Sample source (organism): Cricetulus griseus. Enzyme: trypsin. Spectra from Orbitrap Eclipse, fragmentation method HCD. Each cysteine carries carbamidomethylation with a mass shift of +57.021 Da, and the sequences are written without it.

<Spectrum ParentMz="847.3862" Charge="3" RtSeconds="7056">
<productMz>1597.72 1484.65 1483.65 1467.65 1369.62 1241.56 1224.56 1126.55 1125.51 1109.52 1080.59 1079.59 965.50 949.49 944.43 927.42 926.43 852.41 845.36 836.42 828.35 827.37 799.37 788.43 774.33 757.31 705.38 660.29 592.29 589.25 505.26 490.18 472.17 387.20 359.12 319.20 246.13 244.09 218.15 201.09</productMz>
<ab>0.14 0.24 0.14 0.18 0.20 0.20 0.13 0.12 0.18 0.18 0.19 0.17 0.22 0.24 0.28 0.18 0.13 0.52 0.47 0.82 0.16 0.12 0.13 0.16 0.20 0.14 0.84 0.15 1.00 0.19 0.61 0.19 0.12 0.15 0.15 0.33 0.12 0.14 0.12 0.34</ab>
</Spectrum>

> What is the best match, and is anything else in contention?
AESSDVANAVLDGADCIM[Oxidation]LSGETAK, 0.99

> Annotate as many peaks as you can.
y6 592.29, y7 705.38, y5 505.26, y8 852.41, b9 845.36, b2 201.09, y3 319.20, b10 944.43, y14 isotope 1484.65, y9 965.50, b8 774.33, b6 589.25, b5 490.18, b10-17 927.42, y10 1125.51, DGAD internal 359.12, b7 660.29, y14 1483.65, DGA internal 244.09, b8-17 757.31, b10-18 926.43, y2 218.15, b9-18 827.37, b5-18 472.17

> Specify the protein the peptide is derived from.
Pyruvate kinase (H671_4g13041, A0A098KXC0), residues 476 to 500 (other genes whose proteins hold it: 2).

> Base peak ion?
m/z 592.29 is labelled y6, which refers to the last 6 residues (SGETAK), charge 1+.

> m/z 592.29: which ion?
m/z 592.29 represents y6, namely the last 6 residues (SGETAK), charge 1+.

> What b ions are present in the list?
b2, b5, b6, b7, b8, b9 and b10.